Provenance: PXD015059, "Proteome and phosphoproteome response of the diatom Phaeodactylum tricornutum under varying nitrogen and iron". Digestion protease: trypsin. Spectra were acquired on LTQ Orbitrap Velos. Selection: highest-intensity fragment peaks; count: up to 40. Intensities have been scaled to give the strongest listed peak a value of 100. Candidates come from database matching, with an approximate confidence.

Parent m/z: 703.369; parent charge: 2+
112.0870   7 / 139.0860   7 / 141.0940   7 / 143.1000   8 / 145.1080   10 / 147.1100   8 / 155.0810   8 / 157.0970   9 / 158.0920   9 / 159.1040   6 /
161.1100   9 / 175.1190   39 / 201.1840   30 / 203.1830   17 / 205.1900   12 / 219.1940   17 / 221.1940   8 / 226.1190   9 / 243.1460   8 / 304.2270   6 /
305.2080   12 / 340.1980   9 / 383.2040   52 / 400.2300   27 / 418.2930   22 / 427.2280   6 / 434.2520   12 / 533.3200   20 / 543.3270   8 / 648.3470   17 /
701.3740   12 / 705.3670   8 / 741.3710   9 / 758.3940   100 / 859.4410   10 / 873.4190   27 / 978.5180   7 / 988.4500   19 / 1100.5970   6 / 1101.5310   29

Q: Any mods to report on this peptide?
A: Modified: yes (an iTRAQ 8-plex tag on the N-terminus).

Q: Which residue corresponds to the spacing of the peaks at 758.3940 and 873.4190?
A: For a gap of 115.0250, the match is aspartate (D), with residue mass 115.0269.

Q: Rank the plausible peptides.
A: (itraq8)-LDDGPGFPGAR
Probability: 99%

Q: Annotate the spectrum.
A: 175.1190 -> y1+, 400.2300 -> y4+, 701.3740 -> y7+, 758.3940 -> y8+, 873.4190 -> y9+, 988.4500 -> y10+, 418.2930 -> b1+, 533.3200 -> b2+, 648.3470 -> b3+, 705.3670 -> b4+, 859.4410 -> b6+, 158.0920 -> y1-NH3+, 383.2040 -> y4-NH3+, 741.3710 -> y8-NH3+, 155.0810 -> internal-GP, 226.1190 -> internal-PGA, 112.0870 -> R-NH3 immonium